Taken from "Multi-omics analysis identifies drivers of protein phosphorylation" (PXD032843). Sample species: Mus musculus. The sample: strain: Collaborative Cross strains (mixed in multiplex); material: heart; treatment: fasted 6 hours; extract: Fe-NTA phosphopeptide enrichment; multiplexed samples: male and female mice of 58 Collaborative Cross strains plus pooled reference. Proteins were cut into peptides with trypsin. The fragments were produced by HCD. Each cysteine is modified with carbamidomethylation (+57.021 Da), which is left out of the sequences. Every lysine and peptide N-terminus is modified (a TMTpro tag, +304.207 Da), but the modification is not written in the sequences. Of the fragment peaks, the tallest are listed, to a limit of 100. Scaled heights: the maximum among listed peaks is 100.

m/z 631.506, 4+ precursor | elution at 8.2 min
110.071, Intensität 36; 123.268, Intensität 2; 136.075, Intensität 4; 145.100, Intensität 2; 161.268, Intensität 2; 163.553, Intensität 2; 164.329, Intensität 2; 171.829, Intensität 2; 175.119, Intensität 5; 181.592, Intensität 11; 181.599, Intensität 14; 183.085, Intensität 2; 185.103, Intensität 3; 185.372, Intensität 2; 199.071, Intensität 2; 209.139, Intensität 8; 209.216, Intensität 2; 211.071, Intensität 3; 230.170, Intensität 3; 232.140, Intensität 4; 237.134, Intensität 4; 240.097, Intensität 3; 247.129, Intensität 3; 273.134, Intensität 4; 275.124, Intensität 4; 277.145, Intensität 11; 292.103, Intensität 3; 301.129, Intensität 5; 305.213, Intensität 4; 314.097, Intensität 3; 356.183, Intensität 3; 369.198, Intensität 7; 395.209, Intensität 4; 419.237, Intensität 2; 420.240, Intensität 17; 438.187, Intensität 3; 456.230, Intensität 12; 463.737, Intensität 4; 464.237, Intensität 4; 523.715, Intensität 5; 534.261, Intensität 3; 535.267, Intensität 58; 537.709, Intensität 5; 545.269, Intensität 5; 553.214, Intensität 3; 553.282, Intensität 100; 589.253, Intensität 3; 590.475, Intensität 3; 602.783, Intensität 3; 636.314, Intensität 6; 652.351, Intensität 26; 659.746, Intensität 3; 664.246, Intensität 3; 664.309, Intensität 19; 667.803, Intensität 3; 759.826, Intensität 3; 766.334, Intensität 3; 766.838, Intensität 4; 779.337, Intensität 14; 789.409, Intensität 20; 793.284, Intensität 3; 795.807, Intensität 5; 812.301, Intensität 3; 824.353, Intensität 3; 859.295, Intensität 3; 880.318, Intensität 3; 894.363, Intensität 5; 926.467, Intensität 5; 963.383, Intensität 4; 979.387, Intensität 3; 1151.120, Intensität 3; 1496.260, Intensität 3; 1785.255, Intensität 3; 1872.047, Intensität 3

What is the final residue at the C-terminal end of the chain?
Arginine, i.e. R.

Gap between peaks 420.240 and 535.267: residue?
The gap equals 115.027 and corresponds to aspartate (D), which has a residue mass of 115.027.

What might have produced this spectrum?
1. DDEDDS[+79.9663]EEDYHHVPSHGR - 0.99

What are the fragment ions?
m/z 175.119: y1+
m/z 232.140: y2+
m/z 369.198: y3+
m/z 185.103: y3++
m/z 456.230: y4+
m/z 553.282: y5+
m/z 277.145: y5++
m/z 652.351: y6+
m/z 789.409: y7+
m/z 395.209: y7++
m/z 926.467: y8+
m/z 463.737: y8++
m/z 545.269: y9++
m/z 602.783: y10++
m/z 420.240: b1+
m/z 535.267: b2+
m/z 664.309: b3+
m/z 779.337: b4+
m/z 894.363: b5+
m/z 766.334: y13-H3PO4++
m/z 963.383: b6-H3PO4+
m/z 636.314: a3+
m/z 209.139: HV-CO internal
m/z 237.134: HV internal
m/z 247.129: HH-CO internal
m/z 273.134: YH-CO internal
m/z 275.124: HH internal
m/z 301.129: YH internal
m/z 438.187: YHH internal
m/z 553.214: DYHH internal
m/z 110.071: immonium H
m/z 136.075: immonium Y
m/z 305.213: cleaved tag
m/z 766.838: y13-H3PO4++ M+1

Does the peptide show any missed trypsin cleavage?
Missed sites: 0.